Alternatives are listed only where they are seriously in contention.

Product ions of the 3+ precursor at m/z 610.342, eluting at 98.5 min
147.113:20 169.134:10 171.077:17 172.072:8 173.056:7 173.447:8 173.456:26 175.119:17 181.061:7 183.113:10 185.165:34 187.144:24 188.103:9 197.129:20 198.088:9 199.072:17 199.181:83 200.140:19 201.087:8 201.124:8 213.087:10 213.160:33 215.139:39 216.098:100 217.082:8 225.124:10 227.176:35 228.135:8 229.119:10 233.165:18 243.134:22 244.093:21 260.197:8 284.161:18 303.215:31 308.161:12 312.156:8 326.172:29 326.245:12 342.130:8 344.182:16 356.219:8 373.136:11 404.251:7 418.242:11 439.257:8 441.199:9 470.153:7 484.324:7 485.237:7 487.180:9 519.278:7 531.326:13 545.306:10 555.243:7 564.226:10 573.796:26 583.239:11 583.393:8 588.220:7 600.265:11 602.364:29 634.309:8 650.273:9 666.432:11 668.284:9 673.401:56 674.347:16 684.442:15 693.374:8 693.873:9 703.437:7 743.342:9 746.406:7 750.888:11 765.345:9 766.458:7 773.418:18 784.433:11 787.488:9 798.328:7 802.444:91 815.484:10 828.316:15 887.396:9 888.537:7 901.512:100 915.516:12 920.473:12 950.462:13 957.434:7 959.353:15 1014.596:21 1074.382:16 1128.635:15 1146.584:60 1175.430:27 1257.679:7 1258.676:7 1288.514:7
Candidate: IIEITIPVK(+57.02)MDDGSIK
Confidence: uncertain
Other possibilities: IIEITIPVK(+57.02)MDDGSLK (outside chance)
Mass alone cannot separate the I and L versions.
Precursor neutral mass: 1828.004 Da
Fragment assignments, taking the likeliest candidate:
m/z 147.113: y1
m/z 260.197: y2
m/z 404.251: y4
m/z 519.278: y5
m/z 634.309: y6
m/z 765.345: y7
m/z 950.462: y8
m/z 1146.584: y10
m/z 573.796: y10++
m/z 227.176: b2
m/z 356.219: b3
m/z 199.181: a2

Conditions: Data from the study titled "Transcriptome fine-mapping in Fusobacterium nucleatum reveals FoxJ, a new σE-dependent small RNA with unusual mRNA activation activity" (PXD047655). The sample originates from Fusobacterium nucleatum subsp. nucleatum ATCC 23726. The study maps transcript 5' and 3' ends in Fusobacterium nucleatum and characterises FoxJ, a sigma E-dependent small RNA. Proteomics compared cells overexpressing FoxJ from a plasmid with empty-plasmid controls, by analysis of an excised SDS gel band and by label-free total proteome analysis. Experimental condition: strain: ATCC 23726; material: cells; genome: NZ_CP028109.1. The digestion used trypsin. Run on Orbitrap Fusion, fragmented with HCD.